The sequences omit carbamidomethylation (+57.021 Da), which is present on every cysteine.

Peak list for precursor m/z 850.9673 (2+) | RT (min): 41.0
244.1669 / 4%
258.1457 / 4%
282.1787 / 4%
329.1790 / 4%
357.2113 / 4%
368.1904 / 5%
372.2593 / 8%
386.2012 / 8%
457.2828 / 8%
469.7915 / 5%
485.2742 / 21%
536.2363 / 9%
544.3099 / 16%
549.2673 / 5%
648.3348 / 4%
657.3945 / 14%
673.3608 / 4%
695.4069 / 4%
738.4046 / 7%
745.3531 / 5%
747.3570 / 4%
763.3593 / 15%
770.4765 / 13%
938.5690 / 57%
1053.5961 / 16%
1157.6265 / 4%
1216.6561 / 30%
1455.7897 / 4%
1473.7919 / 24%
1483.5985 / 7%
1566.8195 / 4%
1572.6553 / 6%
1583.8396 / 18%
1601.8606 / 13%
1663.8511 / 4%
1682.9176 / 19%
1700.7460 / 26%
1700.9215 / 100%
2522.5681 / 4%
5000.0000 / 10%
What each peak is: 244.1669 = y2 +PK, 372.2593 = y3 +K, 544.3099 = y5 +GD, 657.3945 = y6 +I, 770.4765 = y7 +L, 938.5690 = y9 +PA, 469.7915 = y9²⁺, 1053.5961 = y10 +D, 1216.6561 = y11 +Y, 1473.7919 = y14 +TGV, 1601.8606 = y15 +Q, 329.1790 = b3 +VQT, 386.2012 = b4 +G, 485.2742 = b5 +V, 648.3348 = b6 +Y, 763.3593 = b7 +D, 1157.6265 = b11, 1455.7897 = y14-H2O, 1583.8396 = y15-H2O, 368.1904 = b4-H2O, 745.3531 = b7-H2O, 1700.9215 = precursor, 258.1457 = internal TGV
Sequence: VQTGVYDPALIGDKPK (99%)
PTMs: none
Monoisotopic mass: 1699.9145 Da
Error: +3.3 ppm
Explained intensity: 76%
Bond coverage: 12 of 15

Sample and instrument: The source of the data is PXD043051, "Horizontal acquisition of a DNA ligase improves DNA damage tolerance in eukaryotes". The sample was prepared from Adineta vaga. Conditions of this sample: material: whole animal soluble protein extract. Protease used: trypsin. Mass spectrometer: timsTOF Pro.